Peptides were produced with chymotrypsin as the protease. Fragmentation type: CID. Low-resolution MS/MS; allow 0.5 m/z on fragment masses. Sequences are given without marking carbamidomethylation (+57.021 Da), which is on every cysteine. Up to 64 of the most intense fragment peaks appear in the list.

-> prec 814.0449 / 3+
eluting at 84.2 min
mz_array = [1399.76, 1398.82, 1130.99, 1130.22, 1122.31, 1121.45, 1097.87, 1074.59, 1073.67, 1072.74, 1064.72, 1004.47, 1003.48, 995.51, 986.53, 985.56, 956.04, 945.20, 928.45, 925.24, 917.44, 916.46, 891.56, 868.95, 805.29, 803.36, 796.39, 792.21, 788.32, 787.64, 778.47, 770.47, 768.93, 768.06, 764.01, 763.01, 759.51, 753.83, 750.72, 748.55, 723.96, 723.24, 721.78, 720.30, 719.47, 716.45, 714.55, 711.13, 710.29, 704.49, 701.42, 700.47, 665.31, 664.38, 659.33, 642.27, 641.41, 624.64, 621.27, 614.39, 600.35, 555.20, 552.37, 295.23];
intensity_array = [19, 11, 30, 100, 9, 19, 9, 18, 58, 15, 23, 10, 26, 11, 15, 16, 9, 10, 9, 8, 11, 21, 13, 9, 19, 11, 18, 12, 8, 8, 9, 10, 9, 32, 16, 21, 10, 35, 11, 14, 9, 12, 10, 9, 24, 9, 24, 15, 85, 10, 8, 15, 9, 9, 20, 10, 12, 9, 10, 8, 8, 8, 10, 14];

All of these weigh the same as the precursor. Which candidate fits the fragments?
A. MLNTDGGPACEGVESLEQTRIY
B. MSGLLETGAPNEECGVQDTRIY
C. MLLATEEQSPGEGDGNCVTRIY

C.

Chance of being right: 0.99
What each peak is: 295.23 [y2] | 552.37 [y4] | 925.24 [y7] | 719.47 [y13²⁺] | 763.01 [y14²⁺] | 891.56 [y16²⁺] | 956.04 [y17²⁺] | 659.33 [b6] | 788.32 [b7] | 916.46 [b8] | 1003.48 [b9] | 945.20 [b18²⁺] | 995.51 [b19²⁺] | 1073.67 [b20²⁺] | 1130.22 [b21²⁺] | 710.29 [y13-H2O²⁺] | 641.41 [b6-H2O] | 770.47 [b7-H2O] | 985.56 [b9-H2O] | 1064.72 [b20-H2O²⁺] | 917.44 [b8 M+1] | 1004.47 [b9 M+1]